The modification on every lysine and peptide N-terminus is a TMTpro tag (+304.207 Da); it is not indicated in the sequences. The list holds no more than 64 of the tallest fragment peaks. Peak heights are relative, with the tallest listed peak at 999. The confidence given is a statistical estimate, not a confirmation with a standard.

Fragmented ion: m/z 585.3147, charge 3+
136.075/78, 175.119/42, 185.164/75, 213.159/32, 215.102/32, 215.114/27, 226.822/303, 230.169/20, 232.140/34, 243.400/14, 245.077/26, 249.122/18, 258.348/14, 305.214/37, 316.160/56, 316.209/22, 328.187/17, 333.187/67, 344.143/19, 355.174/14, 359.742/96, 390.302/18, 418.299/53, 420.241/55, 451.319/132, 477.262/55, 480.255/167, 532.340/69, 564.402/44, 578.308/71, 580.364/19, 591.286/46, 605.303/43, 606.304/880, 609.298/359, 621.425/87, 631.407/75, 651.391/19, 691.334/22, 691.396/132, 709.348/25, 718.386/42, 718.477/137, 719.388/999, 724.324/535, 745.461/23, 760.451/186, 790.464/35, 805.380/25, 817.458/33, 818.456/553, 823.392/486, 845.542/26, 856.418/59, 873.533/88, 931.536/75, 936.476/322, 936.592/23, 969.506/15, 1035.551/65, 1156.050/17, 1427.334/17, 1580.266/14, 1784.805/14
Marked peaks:
- y1, 175.119
- y2, 232.140
- y3, 333.187
- y4, 480.255
- y5, 609.298
- y6, 724.324
- y7, 823.392
- y8, 936.476
- y9, 1035.551
- b1, 420.241
- b2, 477.262
- b3, 606.304
- b4, 719.388
- b5, 818.456
- b6, 931.536
- y2-NH3, 215.114
- y3-NH3, 316.160
- y5-H2O, 591.286
- y7-H2O, 805.380
- a3, 578.308
- a4, 691.396
- a5, 790.464
- internal IV-CO, 185.164
- internal IV, 213.159
- internal VD, 215.102
- internal DE, 245.077
- internal FT, 249.122
- internal IVD, 328.187
- internal VDE, 344.143
- whole tag, 305.214
Sequence: DGEIVIVDEFTGR
Reliability: almost certain
PTMs: only the fixed ones; Monoisotopic mass: 1752.9219 Da; Error: +0.2 ppm; Explained intensity: 74%; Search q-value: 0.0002; Observed mass: 1752.922 Da; Residues the ladder does not order: none
Likely interfering peptide: LNVELYPGLK, charge 3, m/z 585.36; its peaks: y1 451.319, b2 532.340, y2 564.402, y3 621.425, b3 631.407, y4 718.477, b4 760.451, b5 873.533

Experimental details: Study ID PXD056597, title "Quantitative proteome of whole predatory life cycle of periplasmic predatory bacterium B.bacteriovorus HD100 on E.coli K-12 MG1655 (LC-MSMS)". The sample under study is from Bdellovibrio bacteriovorus HD100. Sample details: strain: HD100 and K-12 MG1655; material: cell pellet; genotype: wild type; medium: Ca/HEPES buffer. The peptides result from digestion with trypsin. What were the spectra measured on? Orbitrap Fusion Lumos.